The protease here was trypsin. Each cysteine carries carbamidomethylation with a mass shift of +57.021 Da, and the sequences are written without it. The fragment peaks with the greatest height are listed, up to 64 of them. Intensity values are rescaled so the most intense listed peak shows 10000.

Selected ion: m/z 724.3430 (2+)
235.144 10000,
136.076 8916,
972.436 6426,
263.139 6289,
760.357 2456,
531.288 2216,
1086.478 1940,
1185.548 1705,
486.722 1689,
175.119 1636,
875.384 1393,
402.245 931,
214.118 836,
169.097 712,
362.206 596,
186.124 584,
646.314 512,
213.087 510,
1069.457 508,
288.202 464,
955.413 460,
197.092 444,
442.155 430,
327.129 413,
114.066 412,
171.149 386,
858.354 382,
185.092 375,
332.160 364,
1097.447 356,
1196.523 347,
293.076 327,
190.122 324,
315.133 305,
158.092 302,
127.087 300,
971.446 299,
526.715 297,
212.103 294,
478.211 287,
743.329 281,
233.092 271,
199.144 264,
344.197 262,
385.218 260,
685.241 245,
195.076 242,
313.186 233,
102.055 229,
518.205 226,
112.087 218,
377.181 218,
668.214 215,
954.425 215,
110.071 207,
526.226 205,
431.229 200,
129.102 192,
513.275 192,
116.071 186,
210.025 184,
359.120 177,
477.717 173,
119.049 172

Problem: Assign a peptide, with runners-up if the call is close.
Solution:
1. YVVNPDNDENLR: 99%

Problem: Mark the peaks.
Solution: a2 (235.144) | imm Y (136.076) | y8 (972.436) | b2 (263.139) | y6 (760.357) | y4 (531.288) | y9 (1086.478) | y10 (1185.548) | y8^2 (486.722) | y1 (175.119) | y7 (875.384) | y3 (402.245) | internal-VN (214.118) | b3 (362.206) | internal-VN-CO (186.124) | y5 (646.314) | internal-PD (213.087) | y9-NH3 (1069.457) | y2 (288.202) | y8-NH3 (955.413) | internal-PDND (442.155) | internal-NPD (327.129) | internal-VV-CO (171.149) | y7-NH3 (858.354) | internal-PD-CO (185.092) | y1-NH3 (158.092) | internal-NP (212.103) | y8-NH3^2 (478.211) | y6-NH3 (743.329) | internal-VV (199.144) | b3-H2O (344.197) | y3-NH3 (385.218) | internal-PDNDEN (685.241) | internal-VVN (313.186) | imm E (102.055) | imm R-NH3 (112.087) | y8-H2O (954.425) | y4-H2O (513.275) | internal-NDE (359.120) | y8-H2O^2 (477.717)

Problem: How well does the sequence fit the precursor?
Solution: Using the theoretical m/z of 724.3442, one obtains an error of -1.7 ppm.

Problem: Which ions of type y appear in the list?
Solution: y1, y2, y3, y4, y5, y6, y7, y8, y9 and y10.